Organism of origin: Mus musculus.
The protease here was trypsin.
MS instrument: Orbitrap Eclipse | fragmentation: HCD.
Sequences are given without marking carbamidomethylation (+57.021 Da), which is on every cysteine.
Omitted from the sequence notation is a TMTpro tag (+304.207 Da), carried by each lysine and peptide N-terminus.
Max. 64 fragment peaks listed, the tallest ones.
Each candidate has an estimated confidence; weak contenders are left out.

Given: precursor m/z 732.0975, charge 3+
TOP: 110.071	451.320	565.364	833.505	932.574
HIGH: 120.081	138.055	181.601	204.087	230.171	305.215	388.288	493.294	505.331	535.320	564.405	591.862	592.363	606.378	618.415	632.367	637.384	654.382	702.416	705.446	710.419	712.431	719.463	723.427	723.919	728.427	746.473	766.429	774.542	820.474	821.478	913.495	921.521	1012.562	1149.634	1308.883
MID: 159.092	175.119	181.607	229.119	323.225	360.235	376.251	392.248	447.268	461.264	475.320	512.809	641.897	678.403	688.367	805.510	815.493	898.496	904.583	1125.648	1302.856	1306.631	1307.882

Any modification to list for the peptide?
No.

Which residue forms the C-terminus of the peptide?
Lysine [K].

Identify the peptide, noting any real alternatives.
STLLNVHIVFEGEK [99%]

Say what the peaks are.
H immonium at 110.071, F immonium at 120.081, tag ion at 305.215, b1 at 392.248, y1 at 451.320, b2 at 493.294, b7++ at 535.320, b8++ at 591.862, b3 at 606.378, y3 at 637.384, b4 at 719.463, y4 at 766.429, a5 at 805.510, b5-H2O at 815.493, b5 at 833.505, a6 at 904.583, y5 at 913.495, b6 at 932.574, y6 at 1012.562, y7 at 1125.648

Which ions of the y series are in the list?
y1, y3, y4, y5, y6 and y7.

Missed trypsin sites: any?
No, none.

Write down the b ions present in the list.
b1, b2, b3, b4, b5, b6, b7 and b8.

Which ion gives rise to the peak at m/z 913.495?
The m/z 913.495 peak is y5, meaning the last 5 residues (FEGEK), charge 1+.